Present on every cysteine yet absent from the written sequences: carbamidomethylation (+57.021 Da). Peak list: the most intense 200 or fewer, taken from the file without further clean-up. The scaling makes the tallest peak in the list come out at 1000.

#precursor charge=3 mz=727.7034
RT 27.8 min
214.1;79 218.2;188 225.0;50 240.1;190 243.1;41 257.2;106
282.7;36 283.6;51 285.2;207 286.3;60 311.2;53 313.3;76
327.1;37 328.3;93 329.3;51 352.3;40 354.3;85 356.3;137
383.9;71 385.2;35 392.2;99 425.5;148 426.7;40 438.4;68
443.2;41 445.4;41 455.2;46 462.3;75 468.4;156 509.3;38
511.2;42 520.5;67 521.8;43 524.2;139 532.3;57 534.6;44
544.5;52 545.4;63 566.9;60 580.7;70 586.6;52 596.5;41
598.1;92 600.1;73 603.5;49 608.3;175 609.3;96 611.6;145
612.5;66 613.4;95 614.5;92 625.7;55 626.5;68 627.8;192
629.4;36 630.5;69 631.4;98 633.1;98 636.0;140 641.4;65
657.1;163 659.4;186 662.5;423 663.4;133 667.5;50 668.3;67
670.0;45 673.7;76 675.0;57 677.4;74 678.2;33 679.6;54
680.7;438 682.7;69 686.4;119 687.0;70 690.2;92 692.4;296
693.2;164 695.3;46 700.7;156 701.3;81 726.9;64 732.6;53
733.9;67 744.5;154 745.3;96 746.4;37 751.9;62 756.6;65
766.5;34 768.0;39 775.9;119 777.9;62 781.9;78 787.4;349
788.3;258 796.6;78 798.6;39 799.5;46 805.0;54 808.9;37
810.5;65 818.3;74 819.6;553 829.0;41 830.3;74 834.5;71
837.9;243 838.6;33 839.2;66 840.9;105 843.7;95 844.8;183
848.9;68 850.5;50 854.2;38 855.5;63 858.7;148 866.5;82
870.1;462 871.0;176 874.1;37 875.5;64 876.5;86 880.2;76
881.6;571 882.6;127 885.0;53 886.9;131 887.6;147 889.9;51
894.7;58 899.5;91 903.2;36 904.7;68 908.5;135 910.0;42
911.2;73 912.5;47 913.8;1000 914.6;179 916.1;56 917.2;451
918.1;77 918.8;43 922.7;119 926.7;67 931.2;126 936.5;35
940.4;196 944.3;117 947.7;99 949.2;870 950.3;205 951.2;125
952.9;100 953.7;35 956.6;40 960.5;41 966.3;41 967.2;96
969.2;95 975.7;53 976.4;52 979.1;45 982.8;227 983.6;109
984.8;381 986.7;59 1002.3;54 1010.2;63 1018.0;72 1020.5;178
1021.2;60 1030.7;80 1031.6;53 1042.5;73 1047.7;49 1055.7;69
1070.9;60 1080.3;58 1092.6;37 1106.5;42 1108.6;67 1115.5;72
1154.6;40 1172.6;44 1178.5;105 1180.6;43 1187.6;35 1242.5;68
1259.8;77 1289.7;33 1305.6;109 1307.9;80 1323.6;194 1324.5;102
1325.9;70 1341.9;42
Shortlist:
1) AAAAASTSVKPIFSRDM(ox)NEAK (98%)
Formula: C92H153N27O32S
Theoretical neutral mass: 2180.0896 Da
Error: -0.5 ppm
Intensity explained: 29%
Bonds covered: 10 of 20
Precursor neutral mass: 2180.088 Da
Order taken from the database: V9-K10, P11-D16, M17-E19, A20-K21
Explained peaks:
- b3, 214.1
- y2, 218.2
- b4, 285.2
- b5, 356.3
- y5, 608.3
- b8-H2O, 613.4
- b8, 631.4
- y11(2+), 662.5
- y19(3+), 680.7
- y13(2+), 775.9
- b16(2+), 787.4
- y14(2+), 819.6
- y15(2+), 870.1
- y16(2+), 913.8
- y17(2+), 949.2
- b19(2+), 982.8
- y18(2+), 984.8
- y19(2+), 1020.5
- y11, 1323.6
- y11+i, 1324.5

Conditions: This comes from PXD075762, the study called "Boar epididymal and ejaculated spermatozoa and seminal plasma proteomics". Organism of origin: Sus scrofa domesticus. Conditions of this sample: strain: Pietrain; material: epididymal spermatozoa; health: mature fertile; fraction: gel band 18; extract: SDS extraction, SDS-PAGE in-gel tryptic digest. Peptides were produced with trypsin as the protease. Fragmentation by CID; spectra measured on LTQ Orbitrap Velos. Expect fragment mass errors of up to 0.5 m/z.